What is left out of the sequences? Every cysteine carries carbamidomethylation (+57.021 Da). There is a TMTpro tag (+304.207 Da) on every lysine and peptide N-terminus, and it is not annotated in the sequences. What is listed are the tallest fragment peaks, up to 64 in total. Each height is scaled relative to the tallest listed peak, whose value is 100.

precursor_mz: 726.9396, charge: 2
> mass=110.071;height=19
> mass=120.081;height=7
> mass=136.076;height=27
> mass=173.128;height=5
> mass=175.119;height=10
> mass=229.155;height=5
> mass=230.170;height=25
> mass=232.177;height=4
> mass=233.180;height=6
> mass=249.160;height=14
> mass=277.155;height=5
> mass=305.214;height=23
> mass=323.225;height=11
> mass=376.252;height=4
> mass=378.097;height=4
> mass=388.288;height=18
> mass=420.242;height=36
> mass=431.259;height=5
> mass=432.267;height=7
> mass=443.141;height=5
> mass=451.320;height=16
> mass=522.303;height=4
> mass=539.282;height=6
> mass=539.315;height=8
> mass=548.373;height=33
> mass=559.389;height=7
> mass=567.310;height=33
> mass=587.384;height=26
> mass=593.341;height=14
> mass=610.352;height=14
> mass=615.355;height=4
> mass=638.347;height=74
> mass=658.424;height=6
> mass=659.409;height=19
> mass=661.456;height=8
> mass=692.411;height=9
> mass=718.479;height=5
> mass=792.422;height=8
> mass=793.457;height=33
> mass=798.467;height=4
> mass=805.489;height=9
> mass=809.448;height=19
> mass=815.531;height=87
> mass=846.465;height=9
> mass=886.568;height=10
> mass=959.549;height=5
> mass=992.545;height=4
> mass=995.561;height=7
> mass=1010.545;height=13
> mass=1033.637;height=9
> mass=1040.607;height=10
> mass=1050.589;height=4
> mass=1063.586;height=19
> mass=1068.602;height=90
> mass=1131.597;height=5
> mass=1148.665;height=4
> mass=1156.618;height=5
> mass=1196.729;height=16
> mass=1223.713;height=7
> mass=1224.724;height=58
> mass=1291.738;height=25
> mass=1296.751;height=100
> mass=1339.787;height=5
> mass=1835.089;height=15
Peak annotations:
- 229.155: y2+
- 661.456: y3+
- 718.479: y4+
- 815.531: y5+
- 886.568: y6+
- 1033.637: y7+
- 420.242: b1+
- 567.310: b2+
- 638.347: b3+
- 792.422: b5+
- 1224.724: b6+
- 539.315: a2+
- 610.352: a3+
- 1196.729: a6+
- 587.384: internal PGK
- 658.424: internal APGK
- 120.081: immonium F
- 305.214: intact tag
First choice: DFAPGKPL [near certain]
Mass error: +0.9 ppm | Bond coverage: 6 of 7 | Source protein: Aconitate hydratase, mitochondrial (Aco2, Q9ER34) | Position in protein: 731-738 | Protein's organism: Rattus norvegicus | Neutral mass: 1451.865 Da | Specificity: one end was not made by the enzyme | Order not shown by the fragments: P7-L8

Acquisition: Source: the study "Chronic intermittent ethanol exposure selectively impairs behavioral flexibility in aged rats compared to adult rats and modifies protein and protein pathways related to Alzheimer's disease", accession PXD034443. The sample derives from Rattus norvegicus. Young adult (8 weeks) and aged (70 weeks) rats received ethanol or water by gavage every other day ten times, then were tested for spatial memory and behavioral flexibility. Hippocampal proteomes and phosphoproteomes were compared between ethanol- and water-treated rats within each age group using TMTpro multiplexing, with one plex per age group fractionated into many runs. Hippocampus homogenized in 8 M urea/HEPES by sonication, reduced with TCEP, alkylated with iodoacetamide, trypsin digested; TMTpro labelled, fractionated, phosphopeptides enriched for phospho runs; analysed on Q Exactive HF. Sample conditions: material: hippocampus; time: young adult (8 weeks old at start); tmt mix: ethanol gavage and water gavage rats; fraction: 6. Protease used: trypsin. These spectra were measured on Q Exactive HF.